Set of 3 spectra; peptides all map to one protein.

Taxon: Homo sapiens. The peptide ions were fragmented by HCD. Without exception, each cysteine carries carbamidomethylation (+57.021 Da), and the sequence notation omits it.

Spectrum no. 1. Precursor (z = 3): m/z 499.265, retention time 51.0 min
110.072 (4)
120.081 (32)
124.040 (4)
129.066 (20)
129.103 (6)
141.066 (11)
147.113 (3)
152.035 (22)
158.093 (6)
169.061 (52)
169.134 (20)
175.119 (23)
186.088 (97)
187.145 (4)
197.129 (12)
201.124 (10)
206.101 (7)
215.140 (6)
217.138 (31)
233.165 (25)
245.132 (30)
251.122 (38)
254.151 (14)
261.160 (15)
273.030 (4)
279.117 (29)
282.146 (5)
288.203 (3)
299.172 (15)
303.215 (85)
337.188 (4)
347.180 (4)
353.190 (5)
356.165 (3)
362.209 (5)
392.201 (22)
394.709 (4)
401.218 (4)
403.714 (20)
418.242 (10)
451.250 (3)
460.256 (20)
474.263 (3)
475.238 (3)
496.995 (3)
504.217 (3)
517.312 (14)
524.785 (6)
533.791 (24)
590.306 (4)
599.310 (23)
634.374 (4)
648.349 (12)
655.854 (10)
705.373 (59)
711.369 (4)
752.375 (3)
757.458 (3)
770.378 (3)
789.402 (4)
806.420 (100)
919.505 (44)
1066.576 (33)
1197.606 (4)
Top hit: GQIMFLTGMVDKR (confidence 99%)
Peak identities: 120.081 = F immonium, 158.093 = a2, 169.061 = b2-NH3, 175.119 = y1, 186.088 = b2, 187.145 = int(LT-CO), 197.129 = int(LT-H2O), 215.140 = int(LT), 217.138 = int(IM-CO), 233.165 = int(FL-CO), 245.132 = int(IM), 251.122 = int(MF-CO), 261.160 = int(FL), 279.117 = int(MF), 282.146 = b3-NH3, 299.172 = b3, 303.215 = y2, 353.190 = y6++, 362.209 = int(FLT), 392.201 = int(IMF), 394.709 = y7-H2O++, 401.218 = y3-NH3, 403.714 = y7++, 418.242 = y3, 451.250 = y8-H2O++, 460.256 = y8++, 517.312 = y4, 524.785 = y9-H2O++, 533.791 = y9++, 590.306 = y10-H2O++, 599.310 = y10++, 648.349 = y5, 655.854 = y11++, 705.373 = y6, 711.369 = y12-NH3++, 806.420 = y7, 919.505 = y8, 1066.576 = y9, 1197.606 = y10

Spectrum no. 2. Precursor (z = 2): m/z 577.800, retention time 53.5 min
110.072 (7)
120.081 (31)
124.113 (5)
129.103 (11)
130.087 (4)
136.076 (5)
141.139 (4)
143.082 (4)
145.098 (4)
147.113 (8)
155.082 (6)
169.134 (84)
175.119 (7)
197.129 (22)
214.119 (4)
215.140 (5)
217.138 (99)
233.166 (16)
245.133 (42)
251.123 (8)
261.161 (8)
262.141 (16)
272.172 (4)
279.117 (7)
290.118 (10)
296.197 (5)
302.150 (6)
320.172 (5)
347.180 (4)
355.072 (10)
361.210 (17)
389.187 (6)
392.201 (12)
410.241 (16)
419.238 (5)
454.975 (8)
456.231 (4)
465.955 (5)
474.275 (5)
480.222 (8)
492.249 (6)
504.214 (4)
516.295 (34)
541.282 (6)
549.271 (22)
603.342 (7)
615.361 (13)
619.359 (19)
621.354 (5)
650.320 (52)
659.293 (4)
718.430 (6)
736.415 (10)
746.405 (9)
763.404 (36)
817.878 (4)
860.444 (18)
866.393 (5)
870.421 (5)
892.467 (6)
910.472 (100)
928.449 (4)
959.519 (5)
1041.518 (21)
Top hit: IMFLTGMVDK (confidence 99%)
Peak identities: 120.081 = F immonium, 129.103 = y1-H2O, 130.087 = y1-NH3, 147.113 = y1, 197.129 = int(LT-H2O), 215.140 = int(LT), 217.138 = a2, 233.166 = int(FL-CO), 245.133 = b2, 251.123 = int(MF-CO), 261.161 = int(FL), 262.141 = y2, 279.117 = int(MF), 290.118 = int(TGM), 361.210 = y3, 389.187 = int(TGMV), 392.201 = b3, 492.249 = y4, 549.271 = y5, 650.320 = y6, 763.404 = y7, 892.467 = y8-H2O, 910.472 = y8, 1041.518 = y9

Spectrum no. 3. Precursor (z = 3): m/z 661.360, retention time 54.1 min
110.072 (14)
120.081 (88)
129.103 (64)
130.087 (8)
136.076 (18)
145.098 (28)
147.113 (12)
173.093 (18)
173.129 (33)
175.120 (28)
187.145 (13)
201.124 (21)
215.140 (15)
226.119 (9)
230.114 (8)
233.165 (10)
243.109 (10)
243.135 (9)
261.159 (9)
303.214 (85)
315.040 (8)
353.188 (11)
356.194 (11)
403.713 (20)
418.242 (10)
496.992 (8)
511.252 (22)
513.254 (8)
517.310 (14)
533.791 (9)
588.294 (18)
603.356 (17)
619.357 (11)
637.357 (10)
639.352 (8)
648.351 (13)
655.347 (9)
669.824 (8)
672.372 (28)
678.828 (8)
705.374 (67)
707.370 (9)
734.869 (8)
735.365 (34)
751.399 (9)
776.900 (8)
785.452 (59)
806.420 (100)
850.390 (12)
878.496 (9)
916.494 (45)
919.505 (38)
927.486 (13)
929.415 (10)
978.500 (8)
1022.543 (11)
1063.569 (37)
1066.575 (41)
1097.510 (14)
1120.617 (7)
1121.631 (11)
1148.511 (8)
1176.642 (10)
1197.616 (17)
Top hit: KSTIGGQIMFLTGMVDKR (confidence 99%)
Peak identities: 120.081 = F immonium, 175.120 = y1, 187.145 = int(TI-CO), 215.140 = int(TI), 233.165 = int(FL-CO), 243.109 = int(GGQ), 261.159 = int(FL), 303.214 = y2, 353.188 = y6++, 356.194 = int(IGGQ), 403.713 = y7++, 418.242 = y3, 517.310 = y4, 533.791 = y9++, 639.352 = b12++, 648.351 = y5, 672.372 = b7, 705.374 = y6, 776.900 = y14++, 785.452 = b8, 806.420 = y7, 916.494 = b9, 919.505 = y8, 927.486 = y17++, 1063.569 = b10, 1066.575 = y9, 1176.642 = b11, 1197.616 = y10

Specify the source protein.
Eukaryotic peptide chain release factor GTP-binding subunit ERF3B (GSPT2, Q8IYD1).

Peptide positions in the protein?
KSTIGGQIMFLTGMVDKR (216-233), GQIMFLTGMVDKR (221-233), IMFLTGMVDK (223-232).

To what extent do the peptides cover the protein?
Coverage 3% (18/628 residues).